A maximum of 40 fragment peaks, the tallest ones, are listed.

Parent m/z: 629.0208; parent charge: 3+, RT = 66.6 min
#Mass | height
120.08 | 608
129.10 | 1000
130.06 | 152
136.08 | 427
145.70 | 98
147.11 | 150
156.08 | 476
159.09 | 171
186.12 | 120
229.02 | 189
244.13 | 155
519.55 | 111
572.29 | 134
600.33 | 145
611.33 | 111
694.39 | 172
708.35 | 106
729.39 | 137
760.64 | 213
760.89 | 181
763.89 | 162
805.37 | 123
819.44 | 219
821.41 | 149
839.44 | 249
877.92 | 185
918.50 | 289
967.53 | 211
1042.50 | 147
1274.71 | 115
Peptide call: KRYEEIVKEVSTYIK (90%)
Theoretical neutral mass: 1884.0357 Da; Precursor mass error: +2.6 ppm; Matched intensity: 40%; Bonds covered: 5 of 14; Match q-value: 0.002; Order not fixed by the main ion series: K1-I6, E9-V10, S11-I14
Peak labels: 129.10 (y1-H2O) | 136.08 (imm. Y) | 147.11 (y1) | 819.44 (b6) | 839.44 (y7) | 918.50 (b7) | 967.53 (y8) | 1274.71 (b10)

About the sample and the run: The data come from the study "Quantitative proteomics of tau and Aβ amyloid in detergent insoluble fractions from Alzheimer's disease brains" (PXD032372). Sample: Homo sapiens. The digestion used Lys-N. Which instrument and fragmentation? Orbitrap Eclipse and HCD.